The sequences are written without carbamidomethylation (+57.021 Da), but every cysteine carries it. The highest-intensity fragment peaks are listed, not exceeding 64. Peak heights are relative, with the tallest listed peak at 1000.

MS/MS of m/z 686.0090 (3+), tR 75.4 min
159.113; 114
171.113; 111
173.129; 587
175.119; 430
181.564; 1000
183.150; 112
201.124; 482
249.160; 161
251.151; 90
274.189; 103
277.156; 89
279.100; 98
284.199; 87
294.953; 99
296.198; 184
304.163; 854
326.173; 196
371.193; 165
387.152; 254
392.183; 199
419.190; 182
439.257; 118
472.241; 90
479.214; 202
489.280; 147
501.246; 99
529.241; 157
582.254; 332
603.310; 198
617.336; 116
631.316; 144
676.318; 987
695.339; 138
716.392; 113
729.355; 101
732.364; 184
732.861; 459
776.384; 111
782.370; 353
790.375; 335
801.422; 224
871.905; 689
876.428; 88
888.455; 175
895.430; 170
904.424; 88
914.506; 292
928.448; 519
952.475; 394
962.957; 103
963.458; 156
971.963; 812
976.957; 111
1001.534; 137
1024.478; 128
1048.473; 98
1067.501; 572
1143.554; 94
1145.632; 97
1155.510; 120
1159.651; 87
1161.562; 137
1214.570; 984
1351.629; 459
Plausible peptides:
- LSLYDIHFDK(+42.01)SLYDER, 99%
PTMs: acetylation on K10
Monoisotopic mass: 2054.9949 Da
Precursor mass error: +5.0 ppm
Explained intensity: 66%
From protein: THO complex subunit 2 (THO2, P53552)
Observed mass: 2055.005 Da
Order taken from the database: none
Peak assignments: 676.318 y10²⁺, 1214.570 y9, 304.163 y2, 971.963 y15²⁺, 871.905 y13²⁺, 173.129 a2, 1067.501 y8, 928.448 y14²⁺, 201.124 b2, 1351.629 y10, 732.861 y11²⁺, 175.119 y1, 952.475 y7, 782.370 y6, 790.375 y12²⁺, 582.254 y4, 479.214 internal-SLYD, 392.183 internal-LYD, 296.198 b3-H2O, 419.190 y3, 249.160 internal-LY-CO, 529.241 internal-YDIH, 963.458 y15-NH3²⁺, 695.339 y5, 962.957 y15-H2O²⁺, 279.100 internal-YD, 251.151 internal-IH, 277.156 internal-LY

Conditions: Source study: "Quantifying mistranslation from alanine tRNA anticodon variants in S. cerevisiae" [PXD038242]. Sample: Saccharomyces cerevisiae. Experimental condition: material: cells; medium: medium lacking leucine and uracil. Proteins were subjected to digestion with trypsin. MS/MS on Orbitrap Eclipse, fragmentation by HCD.